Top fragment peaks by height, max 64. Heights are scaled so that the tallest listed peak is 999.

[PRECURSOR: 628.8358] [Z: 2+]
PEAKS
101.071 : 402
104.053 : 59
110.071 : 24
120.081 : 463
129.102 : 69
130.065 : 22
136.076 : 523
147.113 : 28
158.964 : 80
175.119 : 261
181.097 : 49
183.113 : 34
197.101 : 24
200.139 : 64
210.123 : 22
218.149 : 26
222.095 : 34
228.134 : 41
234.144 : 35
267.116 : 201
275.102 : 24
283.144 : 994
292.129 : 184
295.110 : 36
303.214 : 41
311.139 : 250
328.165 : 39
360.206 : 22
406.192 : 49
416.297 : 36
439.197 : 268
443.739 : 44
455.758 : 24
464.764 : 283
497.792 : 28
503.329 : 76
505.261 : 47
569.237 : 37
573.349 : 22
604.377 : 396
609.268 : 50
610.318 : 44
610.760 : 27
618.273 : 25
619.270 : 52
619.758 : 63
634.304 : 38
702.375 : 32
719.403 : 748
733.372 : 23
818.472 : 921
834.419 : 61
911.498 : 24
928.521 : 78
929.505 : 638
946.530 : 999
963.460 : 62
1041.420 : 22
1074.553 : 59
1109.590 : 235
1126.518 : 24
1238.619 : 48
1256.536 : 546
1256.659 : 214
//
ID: FYQVDTSLKR
Estimated probability: 0.99
Next best: nothing close
PTMs: none
Matched intensity: 79%
Bond coverage: 9 of 9
Protein match: histidine kinase (NVIE_026350, A0A060HK76)
Position in protein: 727-736
Residues the ladder does not order: none
Assignments:
175.119,y1
303.214,y2
416.297,y3
503.329,y4
604.377,y5
719.403,y6
360.206,y6++
818.472,y7
946.530,y8
1109.590,y9
311.139,b2
439.197,b3
702.375,y6-NH3
928.521,y8-H2O
929.505,y8-NH3
464.764,y8-H2O++
283.144,a2
1256.659,prec
200.139,internal QV-CO
228.134,internal QV
292.129,internal YQ
101.071,imm. Q
120.081,imm. F
136.076,imm. Y

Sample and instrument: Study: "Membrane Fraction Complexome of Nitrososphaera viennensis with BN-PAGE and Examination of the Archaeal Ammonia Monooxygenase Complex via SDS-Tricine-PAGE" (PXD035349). The sample was prepared from Nitrososphaera viennensis EN76. The sample: strain: EN76; material: membrane fraction; medium: freshwater medium with ammonium chloride and pyruvate; setting: continuous bioreactor culture; extract: n-dodecyl-beta-D-maltoside solubilised membrane proteins, gel bands. Protein cleavage by trypsin. Spectra from Q Exactive HF. These are deconvoluted peaks, so an ion of higher charge, the precursor included, can appear at its 1+ m/z.